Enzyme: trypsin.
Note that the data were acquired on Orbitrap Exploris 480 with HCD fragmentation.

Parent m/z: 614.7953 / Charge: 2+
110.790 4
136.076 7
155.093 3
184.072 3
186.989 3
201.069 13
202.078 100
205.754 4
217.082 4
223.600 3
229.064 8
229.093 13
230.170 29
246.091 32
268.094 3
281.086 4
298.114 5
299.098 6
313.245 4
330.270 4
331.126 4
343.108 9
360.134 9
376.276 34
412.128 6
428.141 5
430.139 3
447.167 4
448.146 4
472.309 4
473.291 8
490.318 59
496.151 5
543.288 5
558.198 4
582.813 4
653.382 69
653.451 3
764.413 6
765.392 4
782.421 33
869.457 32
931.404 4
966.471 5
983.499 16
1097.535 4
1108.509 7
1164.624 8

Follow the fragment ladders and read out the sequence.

Given a precursor m/z of 614.7953 and a charge of 2+, the neutral mass equals 1227.576 Da.

y series read C-terminus first; origin at water plus a proton (19.018):
y1 376.276: +357.258 = K(+229.16)
y2 490.318: +114.042 = N
y3 653.382: +163.064 = Y
y4 782.421: +129.039 = E
y5 869.457: +87.036 = S
y6 983.499: +114.042 = N
y7 1097.535: +114.036 = N
Last y ion to MH+: 131.05 = M

The b ions, taken from the N-terminus, build up from a proton (1.007):
b2 246.091: +245.084 = a gap that could be M + N
b3 360.134: +114.043 = N
b4 447.167: +87.033 = S

MNNSEYNK[TMT6plex] matches; calculated mass 1227.576 Da.

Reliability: 99%
Ions assigned:
136.08 → immonium Y
217.08 → int. SE
229.06 → b2-NH3
229.09 → int. NN
230.17 → intact tag
246.09 → b2
331.13 → int. NSE
343.11 → b3-NH3
360.13 → b3
376.28 → y1
430.14 → b4-NH3
447.17 → b4
472.31 → y2-H2O
473.29 → y2-NH3
490.32 → y2
558.20 → b5-H2O
653.38 → y3
764.41 → y4-H2O
765.39 → y4-NH3
782.42 → y4
869.46 → y5
966.47 → y6-NH3
983.50 → y6
1097.54 → y7